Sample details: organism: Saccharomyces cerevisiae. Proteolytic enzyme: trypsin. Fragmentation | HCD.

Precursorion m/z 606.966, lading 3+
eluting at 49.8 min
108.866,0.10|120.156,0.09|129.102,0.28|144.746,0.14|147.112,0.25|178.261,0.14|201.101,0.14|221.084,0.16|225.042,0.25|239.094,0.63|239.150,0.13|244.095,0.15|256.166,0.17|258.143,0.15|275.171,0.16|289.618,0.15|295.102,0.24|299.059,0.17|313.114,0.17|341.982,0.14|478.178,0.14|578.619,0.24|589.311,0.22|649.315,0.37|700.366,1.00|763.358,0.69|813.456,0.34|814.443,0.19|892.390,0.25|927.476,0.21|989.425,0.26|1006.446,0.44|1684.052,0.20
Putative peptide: KQEIGSGINENGDTTQK
How sure: probable, 90%
Mods: none | Observed mass: 1817.876 Da | Stretches of unproven order: K1-G7, G12-T15
Peak annotations: 129.10 -> y1-H2O, 147.11 -> y1, 239.15 -> b2-H2O, 244.10 -> int. NE, 258.14 -> y2-NH3, 275.17 -> y2, 649.32 -> y6, 700.37 -> b7, 763.36 -> y7, 813.46 -> b8, 892.39 -> y8, 927.48 -> b9, 989.43 -> y9-NH3, 1006.45 -> y9